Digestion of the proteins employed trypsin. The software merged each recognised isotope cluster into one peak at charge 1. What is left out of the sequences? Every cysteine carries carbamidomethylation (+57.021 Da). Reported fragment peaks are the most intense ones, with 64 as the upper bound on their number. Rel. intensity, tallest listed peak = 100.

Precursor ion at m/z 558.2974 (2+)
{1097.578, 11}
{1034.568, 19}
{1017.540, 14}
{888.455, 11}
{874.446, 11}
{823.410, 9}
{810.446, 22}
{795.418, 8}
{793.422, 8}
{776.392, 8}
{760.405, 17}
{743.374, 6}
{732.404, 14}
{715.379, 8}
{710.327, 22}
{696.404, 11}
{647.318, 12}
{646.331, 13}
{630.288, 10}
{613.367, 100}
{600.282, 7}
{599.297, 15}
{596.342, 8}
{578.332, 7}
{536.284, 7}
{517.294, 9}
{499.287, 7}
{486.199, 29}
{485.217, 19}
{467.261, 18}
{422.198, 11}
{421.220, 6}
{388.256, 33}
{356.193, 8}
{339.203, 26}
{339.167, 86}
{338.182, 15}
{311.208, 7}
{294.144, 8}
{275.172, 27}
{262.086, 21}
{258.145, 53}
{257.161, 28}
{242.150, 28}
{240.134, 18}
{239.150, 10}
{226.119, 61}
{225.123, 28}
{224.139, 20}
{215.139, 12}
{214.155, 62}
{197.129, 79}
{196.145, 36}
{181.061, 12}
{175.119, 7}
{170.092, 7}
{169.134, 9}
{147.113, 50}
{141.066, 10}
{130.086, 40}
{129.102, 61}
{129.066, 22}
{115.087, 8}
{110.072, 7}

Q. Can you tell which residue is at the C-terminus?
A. K, that is, lysine.

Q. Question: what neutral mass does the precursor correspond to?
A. The calculation (m/z − 1.00728) × 2 returns 1114.580 Da.

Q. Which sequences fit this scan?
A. QLNM[Oxidation]PQIQK (0.99)

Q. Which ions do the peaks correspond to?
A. y1-H2O (129.102), y1-NH3 (130.086), y1 (147.113), a2 (214.155), b2-H2O (224.139), b2-NH3 (225.123), internal-PQ (226.119), b2 (242.150), y2-H2O (257.161), y2-NH3 (258.145), internal-NM[Oxidation] (262.086), y2 (275.172), b3-H2O (338.182), b3-NH3 (339.167), internal-PQI (339.203), b3 (356.193), y3 (388.256), internal-PQIQ (467.261), b4-H2O (485.217), b4-NH3 (486.199), y4-NH3 (499.287), b5-CH4SO (536.284), y5-NH3 (596.342), b5 (600.282), y5 (613.367), y6-CH4SO (696.404), b6-H2O (710.327), y6-NH3 (743.374), y6 (760.405), y7-CH4SO (810.446), b7-H2O (823.410), y7 (874.446)